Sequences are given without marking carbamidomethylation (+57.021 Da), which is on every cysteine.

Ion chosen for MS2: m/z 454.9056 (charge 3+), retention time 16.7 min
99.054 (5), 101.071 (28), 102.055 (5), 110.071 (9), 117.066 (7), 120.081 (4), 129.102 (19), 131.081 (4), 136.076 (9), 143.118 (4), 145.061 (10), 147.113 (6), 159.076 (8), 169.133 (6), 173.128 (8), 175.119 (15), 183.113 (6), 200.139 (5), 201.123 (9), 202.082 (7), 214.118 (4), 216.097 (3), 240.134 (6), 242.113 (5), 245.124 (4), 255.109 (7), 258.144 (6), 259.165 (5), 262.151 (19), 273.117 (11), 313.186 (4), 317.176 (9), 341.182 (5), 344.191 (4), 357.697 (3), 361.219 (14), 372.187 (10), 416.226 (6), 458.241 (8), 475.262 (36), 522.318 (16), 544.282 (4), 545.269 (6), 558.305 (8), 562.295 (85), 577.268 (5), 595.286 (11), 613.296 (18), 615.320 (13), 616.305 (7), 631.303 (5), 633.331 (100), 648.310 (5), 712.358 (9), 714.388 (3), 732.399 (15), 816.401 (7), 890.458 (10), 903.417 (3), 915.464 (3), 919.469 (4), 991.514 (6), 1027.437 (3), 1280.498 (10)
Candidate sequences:
1) GSQVTGTVASNVSR: near certain
Monoisotopic mass: 1361.6899 Da
Intensity explained: 71%
Backbone bonds with an ion: 10 of 13
Species: Sordaria macrospora
Neutral mass: 1361.695 Da
Order not fixed by the main ion series: G1-S2, T5-T7
Fragment ions: 101.071 -> Imm-Q | 117.066 -> a2 | 131.081 -> int(TG-CO) | 145.061 -> b2 | 159.076 -> int(TG) | 173.128 -> int(VT-CO) | 175.119 -> y1 | 183.113 -> int(VT-H2O) | 201.123 -> int(VT) | 202.082 -> int(SN) | 214.118 -> int(NV) | 216.097 -> int(SQ) | 240.134 -> int(VTG-H2O) | 245.124 -> a3 | 255.109 -> b3-H2O | 258.144 -> int(VTG) | 262.151 -> y2 | 273.117 -> b3 | 344.191 -> y3-NH3 | 357.697 -> y7-H2O++ | 361.219 -> y3 | 372.187 -> b4 | 475.262 -> y4 | 544.282 -> y5-H2O | 545.269 -> y5-NH3 | 562.295 -> y5 | 613.296 -> b7-H2O | 615.320 -> y6-H2O | 616.305 -> y6-NH3 | 631.303 -> b7 | 633.331 -> y6 | 712.358 -> b8-H2O | 714.388 -> y7-H2O | 732.399 -> y7 | 991.514 -> y10

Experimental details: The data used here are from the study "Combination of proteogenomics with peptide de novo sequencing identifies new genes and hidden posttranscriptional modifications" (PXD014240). organism=Sordaria macrospora. The sample: strain: R19027 (wild type); genotype: wild type; genome: PRJNA391581; material: mycelium; time: 7 days; medium: BMM liquid medium; method: trypsin digestion, pH 8. Peptides were generated by digestion with trypsin.